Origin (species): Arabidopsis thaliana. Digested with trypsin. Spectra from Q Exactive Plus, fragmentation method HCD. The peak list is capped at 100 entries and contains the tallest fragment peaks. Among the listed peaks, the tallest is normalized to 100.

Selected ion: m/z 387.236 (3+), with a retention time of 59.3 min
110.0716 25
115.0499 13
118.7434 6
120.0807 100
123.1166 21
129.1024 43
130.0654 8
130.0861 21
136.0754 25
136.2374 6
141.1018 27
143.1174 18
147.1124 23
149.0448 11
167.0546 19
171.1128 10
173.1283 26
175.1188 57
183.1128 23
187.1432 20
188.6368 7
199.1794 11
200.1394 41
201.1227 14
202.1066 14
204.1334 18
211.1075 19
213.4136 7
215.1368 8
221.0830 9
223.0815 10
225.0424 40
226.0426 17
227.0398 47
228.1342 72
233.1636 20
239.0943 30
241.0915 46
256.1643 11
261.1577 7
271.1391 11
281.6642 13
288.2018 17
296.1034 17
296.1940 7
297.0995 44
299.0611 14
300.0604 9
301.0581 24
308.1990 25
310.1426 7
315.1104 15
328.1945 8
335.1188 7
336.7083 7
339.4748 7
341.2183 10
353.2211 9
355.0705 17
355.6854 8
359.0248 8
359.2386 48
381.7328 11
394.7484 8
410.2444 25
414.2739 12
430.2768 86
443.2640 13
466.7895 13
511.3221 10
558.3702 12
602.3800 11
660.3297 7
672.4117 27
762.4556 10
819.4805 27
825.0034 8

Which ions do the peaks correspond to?
120.0807 = immonium F | 175.1188 = y1 | 200.1394 = a2 | 211.1075 = b2-NH3 | 228.1342 = b2 | 256.1643 = int(AAL) | 288.2018 = y2 | 328.1945 = y5-NH3 2+ | 336.7083 = y5 2+ | 341.2183 = b3 | 359.2386 = y3 | 410.2444 = y6 2+ | 430.2768 = y4 | 466.7895 = y7 2+ | 672.4117 = y5 | 819.4805 = y6

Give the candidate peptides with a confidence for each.
LNIFK(gg)AALR
Estimated probability: 99%